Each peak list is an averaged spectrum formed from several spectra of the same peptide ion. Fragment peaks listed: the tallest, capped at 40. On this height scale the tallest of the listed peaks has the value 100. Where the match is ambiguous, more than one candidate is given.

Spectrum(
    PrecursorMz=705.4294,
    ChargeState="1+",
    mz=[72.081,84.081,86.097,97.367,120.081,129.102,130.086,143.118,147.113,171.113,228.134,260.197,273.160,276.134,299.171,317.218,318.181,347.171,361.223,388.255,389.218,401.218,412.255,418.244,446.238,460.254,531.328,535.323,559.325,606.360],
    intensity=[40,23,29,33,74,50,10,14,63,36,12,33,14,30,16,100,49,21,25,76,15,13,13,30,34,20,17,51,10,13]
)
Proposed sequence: VAFAGLK
Reliability: 0.99
Modifications: none
Molecular formula: C34H56N8O8
Matched intensity: 86%
Backbone bonds with an ion: 6 of 6
Peaks accounted for:
  147.11 y1
  260.20 y2
  317.22 y3
  388.26 y4
  535.32 y5
  606.36 y6
  171.11 b2
  318.18 b3
  389.22 b4
  446.24 b5
  559.33 b6
  129.10 y1-H2O
  143.12 a2
  361.22 a4
  418.24 a5
  531.33 a6
  276.13 internal FAG
  347.17 internal AFAG
  72.08 imm V
  84.08 imm K-NH3
  86.10 imm L/I
  120.08 imm F

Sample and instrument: The biological material was derived from Escherichia coli. Fragmentation technique: HCD.